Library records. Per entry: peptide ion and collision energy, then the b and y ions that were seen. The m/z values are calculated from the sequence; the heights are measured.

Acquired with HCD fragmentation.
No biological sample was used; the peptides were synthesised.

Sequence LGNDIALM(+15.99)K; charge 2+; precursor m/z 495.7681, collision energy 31
147.11 Th / 17.2 "y1"
171.11 Th / 55.0 "b2"
285.16 Th / 17.0 "b3"
294.15 Th / 59.7 "y2"
400.18 Th / 35.0 "b4"
407.23 Th / 45.7 "y3"
410.72 Th / 2.7 "y7^2"
439.23 Th / 1.3 "y8^2"
478.27 Th / 99.2 "y4"
513.27 Th / 2.5 "b5"
584.30 Th / 8.0 "b6"
591.35 Th / 48.4 "y5"
706.38 Th / 34.4 "y6"
820.42 Th / 37.7 "y7"
844.42 Th / 1.1 "b8"
877.44 Th / 100.0 "y8"

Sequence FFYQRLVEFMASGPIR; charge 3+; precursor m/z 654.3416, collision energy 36
175.12 Th / 58.8 "y1"
295.14 Th / 9.4 "b2"
442.28 Th / 29.3 "y4"
529.31 Th / 93.1 "y5"
600.35 Th / 96.0 "y6"
731.39 Th / 62.5 "y7"
742.37 Th / 9.7 "b5"
752.41 Th / 16.9 "y13^2"
833.94 Th / 100.0 "y14^2"
855.45 Th / 14.5 "b6"
878.46 Th / 38.4 "y8"
907.47 Th / 38.5 "y15^2"
1007.50 Th / 13.2 "y9"
1083.56 Th / 63.0 "b8"
1230.63 Th / 16.1 "b9"

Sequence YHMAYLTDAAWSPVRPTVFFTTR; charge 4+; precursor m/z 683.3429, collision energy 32
175.12 Th / 7.5 "y1"
301.13 Th / 11.8 "b2"
377.21 Th / 2.6 "y3"
432.17 Th / 5.7 "b3"
440.70 Th / 2.4 "b7^2"
440.92 Th / 3.8 "y11^3"
498.22 Th / 7.8 "b8^2"
503.21 Th / 8.7 "b4"
524.28 Th / 6.5 "y4"
533.74 Th / 3.8 "b9^2"
562.81 Th / 1.7 "y9^2"
612.35 Th / 3.6 "y10^2"
660.87 Th / 80.9 "y11^2"
666.27 Th / 20.6 "b5"
671.35 Th / 4.5 "y5"
704.39 Th / 94.1 "y12^2"
743.39 Th / 1.8 "y19^3"
779.35 Th / 17.8 "b6"
797.43 Th / 100.0 "y13^2"
832.95 Th / 38.9 "y14^2"
868.47 Th / 16.4 "y15^2"
871.47 Th / 1.9 "y7"
880.40 Th / 2.3 "b7"
925.98 Th / 14.6 "y16^2"
968.52 Th / 12.1 "y8"
976.50 Th / 8.1 "y17^2"
995.43 Th / 18.2 "b8"
1030.51 Th / 1.9 "b18^2"
1066.47 Th / 10.7 "b9"
1137.50 Th / 14.1 "b10"

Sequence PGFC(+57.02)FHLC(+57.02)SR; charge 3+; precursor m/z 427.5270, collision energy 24
155.08 Th / 6.7 "b2"
175.12 Th / 2.4 "y1"
262.15 Th / 2.6 "y2"
268.14 Th / 1.0 "y4^2"
336.67 Th / 7.1 "y5^2"
373.66 Th / 12.7 "b6^2"
410.20 Th / 4.6 "y6^2"
422.18 Th / 19.3 "y3"
430.20 Th / 0.8 "b7^2"
462.18 Th / 2.5 "b4"
490.22 Th / 17.2 "y7^2"
535.27 Th / 30.5 "y4"
563.75 Th / 25.5 "y8^2"
592.26 Th / 100.0 "y9^2"
609.25 Th / 3.4 "b5"
672.32 Th / 13.5 "y5"
746.31 Th / 4.4 "b6"
819.39 Th / 8.7 "y6"
979.42 Th / 2.9 "y7"

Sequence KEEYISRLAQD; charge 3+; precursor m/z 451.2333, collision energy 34
134.04 Th / 100.0 "y1"
258.14 Th / 20.7 "b2"
262.10 Th / 2.7 "y2"
387.19 Th / 14.9 "b3"
453.74 Th / 23.8 "b7^2"
510.28 Th / 10.8 "b8^2"
545.80 Th / 24.0 "b9^2"
547.78 Th / 1.6 "y9^2"
550.25 Th / 36.8 "b4"
609.83 Th / 2.1 "b10^2"
663.33 Th / 3.8 "b5"
689.36 Th / 12.9 "y6"
1090.59 Th / 2.5 "b9"